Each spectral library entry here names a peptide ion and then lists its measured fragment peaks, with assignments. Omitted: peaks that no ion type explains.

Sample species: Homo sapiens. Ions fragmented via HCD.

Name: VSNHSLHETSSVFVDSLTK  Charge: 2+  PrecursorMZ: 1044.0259
147.113 274 y1+
248.160 518 y2+
361.243 170 y3+
410.211 466 a4+
438.207 322 b4+
448.275 999 y4+
525.240 553 b5+
563.306 595 y5+
620.310 303 b6-H2O+
638.322 568 b6+
713.335 465 b13++
762.871 293 b14++
775.384 528 b7+
809.436 416 y7+
820.384 262 b15++
854.889 327 b16-H2O++
893.953 167 y16++
904.422 428 b8+
1035.023 892 p-H2O++
1183.622 553 y11+
1260.588 170 b12-H2O+
1312.653 367 y12+
1425.668 271 b13+
1449.717 755 y13+
1524.731 253 b14+
1562.781 269 y14+
1563.785 328 y14+ M+1
1639.764 414 b15+
P(correct): 0.99

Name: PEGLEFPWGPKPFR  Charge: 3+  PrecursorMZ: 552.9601
120.082 244 imm F
143.119 252 int(GL-CO)
159.093 172 imm W
171.114 246 int(GL)
199.109 791 a2+
227.104 539 b2+
284.127 229 b3+
300.157 346 int(EGL)
419.242 296 y3+
492.779 884 y8++
566.312 497 y9++
630.835 298 y10++
644.393 359 y5+
701.416 565 y6+
715.888 907 y12++
780.409 314 y13++
780.910 506 y13++ M+1
887.492 322 y7+
984.549 999 y8+
1131.623 213 y9+
P(correct): 0.99

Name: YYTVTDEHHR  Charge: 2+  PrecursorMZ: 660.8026
110.071 144 imm H
136.075 999 imm Y
173.128 194 int(TV-CO)
175.118 265 y1+
201.123 76 int(TV)
247.107 20 int(YT-H2O)
265.118 53 int(YT)
267.108 55 int(EH)
299.138 915 a2+
312.178 164 y2+
327.133 330 b2+
397.679 95 y6++
410.170 242 b3-H2O+
428.180 237 b3+
447.214 92 y7++
449.236 148 y3+
488.733 151 y8-H2O++
497.738 280 y8++
509.239 42 b4-H2O+
570.261 53 y9-H2O++
578.278 250 y4+
651.795 122 p-H2O++
693.304 190 y5+
776.336 36 y6-H2O+
777.327 19 y6-NH3+
794.351 688 y6+
893.420 269 y7+
994.467 601 y8+
P(correct): 0.99

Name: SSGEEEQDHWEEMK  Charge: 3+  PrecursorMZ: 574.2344
110.072 191 imm H
129.103 405 y1-H2O+
130.087 215 y1-NH3+
147.078 773 a2+
147.114 514 y1+
175.073 527 b2+
187.073 256 int(GE)
214.084 151 b3-H2O+
278.156 380 y2+
607.261 183 y9-H2O++
671.778 340 y10-H2O++
680.781 329 y10++
722.327 298 y5+
736.797 193 y11-NH3++
745.303 166 y11++
764.810 198 y12-H2O++
773.815 999 y12++
808.329 156 y13-H2O++
817.332 269 y13++
859.384 254 y6+
974.417 174 y7+
P(correct): 0.99